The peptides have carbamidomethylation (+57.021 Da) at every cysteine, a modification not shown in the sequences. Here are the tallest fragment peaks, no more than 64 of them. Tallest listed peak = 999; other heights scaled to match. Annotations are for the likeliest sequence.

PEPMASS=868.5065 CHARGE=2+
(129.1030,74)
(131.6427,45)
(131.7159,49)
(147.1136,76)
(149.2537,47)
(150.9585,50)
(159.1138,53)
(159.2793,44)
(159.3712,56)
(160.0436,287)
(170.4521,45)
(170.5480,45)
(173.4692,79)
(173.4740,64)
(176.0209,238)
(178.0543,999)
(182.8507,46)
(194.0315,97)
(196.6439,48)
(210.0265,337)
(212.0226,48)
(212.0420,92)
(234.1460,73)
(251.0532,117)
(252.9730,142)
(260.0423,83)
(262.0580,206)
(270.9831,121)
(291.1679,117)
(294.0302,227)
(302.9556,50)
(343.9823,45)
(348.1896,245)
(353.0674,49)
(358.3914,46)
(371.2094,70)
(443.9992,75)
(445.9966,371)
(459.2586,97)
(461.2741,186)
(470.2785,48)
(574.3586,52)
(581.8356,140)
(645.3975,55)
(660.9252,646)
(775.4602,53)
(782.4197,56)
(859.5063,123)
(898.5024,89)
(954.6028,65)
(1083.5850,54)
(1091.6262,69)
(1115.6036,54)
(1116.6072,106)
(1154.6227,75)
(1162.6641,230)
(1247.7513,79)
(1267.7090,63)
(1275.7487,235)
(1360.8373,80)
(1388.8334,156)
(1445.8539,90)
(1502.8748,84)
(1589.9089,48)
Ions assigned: 129.10 is y_1-H2O, 147.11 is y_1, 159.11 is a_2, 234.15 is y_2, 291.17 is y_3, 348.19 is y_4, 461.27 is y_5, 574.36 is y_6, 581.84 is b_11++, 645.40 is y_7, 660.93 is y_13++, 775.46 is y_15++, 782.42 is b_7, 859.51 is prec-H2O++, 954.60 is y_10, 1091.63 is b_10, 1162.66 is b_11, 1247.75 is a_12, 1275.75 is b_12, 1360.84 is a_13, 1388.83 is b_13, 1445.85 is b_14, 1502.87 is b_15, 1589.91 is b_16
Best candidate: SVNDPIRPVIAILGGSK
Chance of being right: 0.99
PTMs: none; Calculated monoisotopic mass: 1734.9992 Da; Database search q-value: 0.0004; Protein match: Phosphoglycerate kinase (Pgk, Q1PZ80); Organism: Kuenenia stuttgartiensis; Measured neutral mass: 1734.998 Da; Stretches of unproven order: S1-V2, N3-D4, P5-R7, P8-I10
Probable co-eluting peptide: ALWVIAANPAASLPNTK (2+), giving 371.21 is b_3, 459.26 is y_4, 470.28 is b_4, 898.50 is y_9, 1083.59 is y_11, 1154.62 is y_12, 1267.71 is y_13

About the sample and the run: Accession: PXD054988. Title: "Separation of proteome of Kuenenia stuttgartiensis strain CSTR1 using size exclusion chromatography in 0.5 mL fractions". The sample comes from Candidatus Kuenenia stuttgartensis. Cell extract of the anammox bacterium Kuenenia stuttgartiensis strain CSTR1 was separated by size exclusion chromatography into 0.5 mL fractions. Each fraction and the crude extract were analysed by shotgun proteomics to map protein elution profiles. Recorded for this sample: run type: fraction series; strain: CSTR1; material: cell extract; extract: size exclusion fraction F18 (0.5 mL); fraction: F18. Protease: trypsin. The instrument in this experiment was Orbitrap Fusion; ions were fragmented by HCD.